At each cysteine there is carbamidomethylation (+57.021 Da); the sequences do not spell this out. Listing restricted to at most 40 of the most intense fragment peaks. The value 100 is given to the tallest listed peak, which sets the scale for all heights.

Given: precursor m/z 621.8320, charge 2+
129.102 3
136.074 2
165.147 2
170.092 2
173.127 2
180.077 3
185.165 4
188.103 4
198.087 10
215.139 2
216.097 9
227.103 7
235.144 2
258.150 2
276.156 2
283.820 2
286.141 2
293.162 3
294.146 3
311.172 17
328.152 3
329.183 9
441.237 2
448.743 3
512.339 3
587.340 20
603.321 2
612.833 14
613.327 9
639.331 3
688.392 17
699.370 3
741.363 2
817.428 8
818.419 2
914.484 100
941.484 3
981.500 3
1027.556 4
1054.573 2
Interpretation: QSLPETPTLEK
Certainty: 99%
Other contenders: nothing close
Mods: none
Theoretical neutral mass: 1241.6503 Da
Cleavages seen: 6 of 10
Protein: Xaa-Pro aminopeptidase ApepP isoform X1 (LOC113508972, A0A7E5X445)
Residues: 138-148
Protein's organism: Trichoplusia ni
Observed mass: 1241.649 Da
Ions assigned: y1-H2O (129.102), a2 (188.103), b2-H2O (198.087), internal-TL (215.139), b2 (216.097), internal-PE (227.103), y2-H2O (258.150), y2 (276.156), b3-H2O (311.172), internal-PET (328.152), b3 (329.183), internal-LPET (441.237), y8-H2O 2+ (448.743), y5 (587.340), precursor-H2O 2+ (612.833), precursor-NH3 2+ (613.327), internal-PETPTL (639.331), y6 (688.392), y7 (817.428), y8 (914.484), y9 (1027.556)

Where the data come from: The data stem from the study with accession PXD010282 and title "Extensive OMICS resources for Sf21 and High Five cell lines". The study covers Spodoptera frugiperda and Trichoplusia ni. Proteogenomic resource study building genome assemblies and gene predictions for the insect cell lines Sf21 (Spodoptera frugiperda) and High Five (Trichoplusia ni). Deep proteomes of each cell line were acquired to validate predicted genes; there is no experimental treatment. Experimental condition: strain: High Five; material: cells; extract: tryptic peptides, high pH reversed-phase prefractionated; method: MaxQuant Andromeda peak list, HCD FTMS. Proteins were subjected to digestion with trypsin. Charge deconvolution was applied to those fragments whose charge was readable.